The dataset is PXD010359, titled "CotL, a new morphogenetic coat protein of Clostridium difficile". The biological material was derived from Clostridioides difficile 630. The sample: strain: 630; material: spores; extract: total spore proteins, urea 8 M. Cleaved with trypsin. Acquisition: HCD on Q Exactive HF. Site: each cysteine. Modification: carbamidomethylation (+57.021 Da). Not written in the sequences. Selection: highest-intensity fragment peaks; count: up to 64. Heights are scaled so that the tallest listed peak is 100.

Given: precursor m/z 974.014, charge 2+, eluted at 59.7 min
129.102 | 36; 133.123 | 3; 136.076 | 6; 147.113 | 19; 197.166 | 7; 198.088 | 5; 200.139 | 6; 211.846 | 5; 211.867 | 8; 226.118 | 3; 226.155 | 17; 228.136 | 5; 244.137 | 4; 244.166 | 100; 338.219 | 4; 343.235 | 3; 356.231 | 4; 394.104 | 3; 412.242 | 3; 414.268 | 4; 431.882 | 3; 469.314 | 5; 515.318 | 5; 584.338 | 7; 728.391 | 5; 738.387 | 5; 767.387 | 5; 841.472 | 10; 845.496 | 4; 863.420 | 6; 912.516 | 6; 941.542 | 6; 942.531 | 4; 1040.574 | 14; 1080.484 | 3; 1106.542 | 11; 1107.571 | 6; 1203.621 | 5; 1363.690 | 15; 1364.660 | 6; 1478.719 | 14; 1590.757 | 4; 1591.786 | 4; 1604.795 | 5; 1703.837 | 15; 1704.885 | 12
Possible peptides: {"KNLLDGSIAQYNDTAVPK": "50%", "KNLLDGSLAQYNDTAVPK": "50%"}
Precursor neutral mass: 1946.013 Da
Interpreted peaks for the first candidate: y1-H2O at 129.102, immonium Y at 136.076, y1 at 147.113, internal NL-CO at 200.139, b2-NH3 at 226.118, y2-H2O at 226.155, internal NL at 228.136, y2 at 244.166, b3-H2O at 338.219, y3 at 343.235, b3 at 356.231, y4 at 414.268, b4 at 469.314, y5 at 515.318, b5 at 584.338, b7 at 728.391, b14++ at 767.387, b8 at 841.472, b9 at 912.516, b10 at 1040.574, y10 at 1106.542, b11 at 1203.621, y13 at 1363.690, y14 at 1478.719, y15 at 1591.786, b15 at 1604.795, b16 at 1703.837, y16 at 1704.885